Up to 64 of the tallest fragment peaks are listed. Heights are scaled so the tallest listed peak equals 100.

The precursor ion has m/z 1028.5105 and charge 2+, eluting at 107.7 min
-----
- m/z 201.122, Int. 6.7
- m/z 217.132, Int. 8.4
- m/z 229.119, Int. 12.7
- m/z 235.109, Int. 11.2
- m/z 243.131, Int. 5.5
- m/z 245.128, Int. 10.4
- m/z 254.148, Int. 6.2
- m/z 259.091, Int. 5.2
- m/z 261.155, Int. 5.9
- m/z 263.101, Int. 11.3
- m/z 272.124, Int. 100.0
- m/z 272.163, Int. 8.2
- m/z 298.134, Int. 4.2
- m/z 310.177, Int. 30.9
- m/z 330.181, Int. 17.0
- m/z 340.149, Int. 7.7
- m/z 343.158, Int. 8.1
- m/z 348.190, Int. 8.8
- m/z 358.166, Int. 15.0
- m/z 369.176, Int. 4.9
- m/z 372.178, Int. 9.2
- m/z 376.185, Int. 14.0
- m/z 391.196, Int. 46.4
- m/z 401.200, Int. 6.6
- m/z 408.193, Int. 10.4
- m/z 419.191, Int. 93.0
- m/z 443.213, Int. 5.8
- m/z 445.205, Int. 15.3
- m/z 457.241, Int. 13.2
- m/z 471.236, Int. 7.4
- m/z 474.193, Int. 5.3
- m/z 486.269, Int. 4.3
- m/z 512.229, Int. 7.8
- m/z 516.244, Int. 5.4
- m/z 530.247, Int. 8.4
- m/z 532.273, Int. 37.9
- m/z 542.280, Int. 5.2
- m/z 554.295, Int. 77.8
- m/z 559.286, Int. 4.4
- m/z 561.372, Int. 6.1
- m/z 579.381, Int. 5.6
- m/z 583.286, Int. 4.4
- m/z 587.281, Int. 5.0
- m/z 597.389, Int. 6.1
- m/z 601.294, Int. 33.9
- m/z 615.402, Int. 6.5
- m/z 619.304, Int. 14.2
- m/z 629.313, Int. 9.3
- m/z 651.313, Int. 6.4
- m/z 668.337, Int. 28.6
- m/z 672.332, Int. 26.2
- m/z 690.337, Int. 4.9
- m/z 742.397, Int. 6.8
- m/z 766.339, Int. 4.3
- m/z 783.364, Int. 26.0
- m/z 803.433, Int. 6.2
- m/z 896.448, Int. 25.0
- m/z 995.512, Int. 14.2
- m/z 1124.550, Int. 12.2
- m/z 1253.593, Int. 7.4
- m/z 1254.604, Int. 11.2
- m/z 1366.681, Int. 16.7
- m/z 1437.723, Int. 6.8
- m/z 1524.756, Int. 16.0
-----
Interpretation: (carb)-LDFLSALEEVIDNPFYK
Estimated probability: 0.90
Chemical formula: C96H142N20O30
Theoretical neutral mass: 2055.0201 Da
Share of listed intensity explained: 83%
Backbone bonds with an ion: 14 of 16
Neutral mass: 2055.006 Da
Stretches of unproven order: L1-D2, Y16-K17
Assignments: internal LS 201.122, internal PF-CO 217.132, internal EV 229.119, internal DF-CO 235.109, internal LE 243.131, internal PF 245.128, internal EE 259.091, internal DF 263.101, b2 272.124, y2 310.177, internal FLS-H2O 330.181, internal IDN 343.158, internal FLS 348.190, internal LEE 372.178, internal DFL 376.185, a3 391.196, internal SALE 401.200, b3 419.191, internal ALEE 443.213, y3 457.241, internal DNPF 474.193, b4 532.273, y4 554.295, b5-H2O 601.294, b5 619.304, y5-NH3 651.313, y5 668.337, b6-H2O 672.332, b6 690.337, y6-NH3 766.339, y6 783.364, b7 803.433, y7 896.448, y8 995.512, y9 1124.550, y10 1253.593, y10 isotope 1254.604, y11 1366.681, y12 1437.723, y13 1524.756

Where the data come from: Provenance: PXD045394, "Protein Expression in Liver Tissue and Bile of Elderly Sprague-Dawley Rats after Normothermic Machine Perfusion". The sample analysed here came from Rattus norvegicus. Peptides were generated by digestion with trypsin. Acquired on impact II.